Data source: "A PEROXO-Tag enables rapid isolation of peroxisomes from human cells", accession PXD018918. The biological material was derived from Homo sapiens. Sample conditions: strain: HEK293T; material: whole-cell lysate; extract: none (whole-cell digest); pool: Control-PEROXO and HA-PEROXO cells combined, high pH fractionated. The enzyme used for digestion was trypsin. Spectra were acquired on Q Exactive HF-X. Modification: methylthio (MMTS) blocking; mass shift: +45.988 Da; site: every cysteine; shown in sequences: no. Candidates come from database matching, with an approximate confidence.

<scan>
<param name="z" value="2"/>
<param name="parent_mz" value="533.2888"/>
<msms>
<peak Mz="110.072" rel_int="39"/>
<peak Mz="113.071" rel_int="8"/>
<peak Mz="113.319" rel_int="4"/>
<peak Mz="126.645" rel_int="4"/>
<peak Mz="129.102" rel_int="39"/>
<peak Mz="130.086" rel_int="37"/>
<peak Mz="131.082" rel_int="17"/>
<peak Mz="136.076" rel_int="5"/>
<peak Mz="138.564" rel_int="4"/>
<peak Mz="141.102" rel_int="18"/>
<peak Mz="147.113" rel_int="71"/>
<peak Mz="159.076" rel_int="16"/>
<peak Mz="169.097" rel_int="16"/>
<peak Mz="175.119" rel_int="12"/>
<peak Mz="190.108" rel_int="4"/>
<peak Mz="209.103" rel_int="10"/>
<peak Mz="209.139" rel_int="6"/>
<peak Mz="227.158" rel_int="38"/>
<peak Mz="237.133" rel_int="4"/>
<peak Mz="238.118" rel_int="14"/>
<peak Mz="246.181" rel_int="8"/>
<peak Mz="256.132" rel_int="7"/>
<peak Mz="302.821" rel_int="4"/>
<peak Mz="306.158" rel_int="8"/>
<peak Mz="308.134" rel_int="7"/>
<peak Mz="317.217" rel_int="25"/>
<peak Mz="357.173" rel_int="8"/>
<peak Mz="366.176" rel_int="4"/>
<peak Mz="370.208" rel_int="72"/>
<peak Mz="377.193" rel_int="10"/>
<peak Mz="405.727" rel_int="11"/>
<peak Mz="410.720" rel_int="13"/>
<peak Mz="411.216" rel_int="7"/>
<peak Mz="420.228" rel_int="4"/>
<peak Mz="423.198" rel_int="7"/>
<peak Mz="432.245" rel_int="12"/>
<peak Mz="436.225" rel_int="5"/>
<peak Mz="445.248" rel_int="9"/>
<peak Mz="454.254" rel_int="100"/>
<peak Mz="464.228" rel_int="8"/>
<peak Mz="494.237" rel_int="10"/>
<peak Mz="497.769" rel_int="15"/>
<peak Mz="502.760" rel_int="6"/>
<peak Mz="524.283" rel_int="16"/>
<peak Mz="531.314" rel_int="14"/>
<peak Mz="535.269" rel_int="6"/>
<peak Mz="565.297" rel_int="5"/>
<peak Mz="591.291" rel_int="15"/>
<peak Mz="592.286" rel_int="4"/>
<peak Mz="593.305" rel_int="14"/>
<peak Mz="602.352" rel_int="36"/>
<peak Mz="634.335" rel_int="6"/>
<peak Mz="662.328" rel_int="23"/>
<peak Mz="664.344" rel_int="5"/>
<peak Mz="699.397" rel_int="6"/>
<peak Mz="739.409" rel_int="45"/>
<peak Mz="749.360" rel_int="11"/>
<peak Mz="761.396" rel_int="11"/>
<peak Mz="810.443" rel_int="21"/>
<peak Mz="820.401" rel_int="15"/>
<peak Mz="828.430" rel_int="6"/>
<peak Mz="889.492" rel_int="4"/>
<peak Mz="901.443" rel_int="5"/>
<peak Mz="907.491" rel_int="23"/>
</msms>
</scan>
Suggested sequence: KWGYDVAVK (moderate); else KWGYVDAVK (very weak)
Observed mass: 1064.563 Da
Peak identities for the first candidate:
129.10  y1-18
130.09  y1-17
136.08  Y immonium
147.11  y1
246.18  y2
317.22  y3
366.18  b6-18^2
524.28  precursor-18^2
531.31  y5
535.27  b4
749.36  b6
820.40  b7